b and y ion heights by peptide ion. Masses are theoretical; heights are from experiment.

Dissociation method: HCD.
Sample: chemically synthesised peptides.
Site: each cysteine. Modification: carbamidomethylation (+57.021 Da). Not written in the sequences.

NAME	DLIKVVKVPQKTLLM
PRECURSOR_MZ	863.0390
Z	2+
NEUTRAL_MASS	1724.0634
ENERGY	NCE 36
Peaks
150.058,5 y1 / 229.118,100 b2
263.142,20 y2 / 342.202,45 b3
470.297,16 b4 / 477.274,1 y4
560.858,2 b10^2 / 569.366,86 b5
605.369,15 y5 / 624.906,12 b11^2
668.434,34 b6 / 675.429,15 b12^2
692.441,6 y12^2 / 731.971,25 b13^2
733.428,2 y6 / 788.513,15 b14^2
796.529,9 b7 / 830.480,48 y7
895.598,38 b8 / 929.549,9 y8
1057.644,9 y9 / 1120.709,2 b10
1156.712,12 y10 / 1255.781,8 y11
1383.876,3 y12

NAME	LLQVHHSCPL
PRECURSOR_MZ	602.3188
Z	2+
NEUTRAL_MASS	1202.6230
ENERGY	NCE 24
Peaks
227.175,14 b2 / 229.155,100 y2
355.234,15 b3 / 389.185,11 y3
454.302,2 b4 / 476.217,2 y4
488.245,26 b8^2 / 489.235,28 y8^2
536.771,11 b9^2 / 545.777,22 y9^2
591.361,6 b5 / 613.276,10 y5
728.420,8 b6 / 750.335,21 y6
815.452,10 b7 / 849.404,20 y7
975.483,77 b8 / 977.462,25 y8
1090.546,2 y9

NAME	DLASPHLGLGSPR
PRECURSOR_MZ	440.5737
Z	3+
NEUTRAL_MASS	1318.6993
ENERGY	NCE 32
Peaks
175.119,4 y1 / 229.118,42 b2
272.172,7 y2 / 300.155,4 b3
359.204,4 y3 / 416.225,24 y4
418.741,81 y8^2 / 467.267,73 y9^2
510.783,8 y10^2 / 529.309,11 y5
546.301,16 y11^2 / 586.331,100 y6
699.415,67 y7 / 836.474,19 y8
933.526,6 y9

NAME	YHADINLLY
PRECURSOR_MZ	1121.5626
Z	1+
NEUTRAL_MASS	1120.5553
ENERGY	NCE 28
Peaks
301.130,27 b2 / 372.167,22 b3
487.194,40 b4 / 600.278,45 b5
714.321,49 b6 / 821.440,2 y7
827.405,100 b7 / 940.489,77 b8
958.499,10 y8

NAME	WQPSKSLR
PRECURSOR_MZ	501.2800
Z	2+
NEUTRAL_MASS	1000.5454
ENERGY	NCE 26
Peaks
175.119,2 y1 / 315.145,25 b2
344.211,12 y6^2 / 408.240,1 y7^2
590.362,1 y5 / 687.415,100 y6
815.473,1 y7

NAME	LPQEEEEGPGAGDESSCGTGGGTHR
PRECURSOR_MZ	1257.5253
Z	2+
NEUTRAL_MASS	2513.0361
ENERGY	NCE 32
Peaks
175.119,53 y1 / 211.144,18 b2
312.178,22 y2 / 339.203,18 b3
468.245,31 b4 / 470.247,14 y4
527.268,20 y5 / 584.290,45 y6
597.288,51 b5 / 685.338,14 y7
726.330,59 b6 / 742.359,35 y8
801.832,35 y17^2 / 830.342,22 y18^2
855.373,51 b7 / 902.390,25 y9
912.395,27 b8 / 989.422,33 y10
1076.454,37 y11 / 1088.428,20 y22^2
1137.506,20 b11 / 1200.983,80 y24^2
1205.496,57 y12 / 1309.554,14 b13
1320.523,20 y13 / 1377.545,88 y14
1448.582,20 y15 / 1602.656,98 y17
1659.678,100 y18 / 1917.763,20 y20

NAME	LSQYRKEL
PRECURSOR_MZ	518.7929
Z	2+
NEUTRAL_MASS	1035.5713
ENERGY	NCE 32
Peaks
132.102,6 y1 / 201.123,13 b2
261.145,1 y2 / 329.182,1 b3
389.239,3 y3 / 418.735,12 y6^2
453.246,31 b7^2 / 462.251,100 y7^2
545.341,9 y4 / 648.346,4 b5
708.404,40 y5 / 776.441,10 b6
836.462,47 y6 / 905.484,9 b7
923.495,77 y7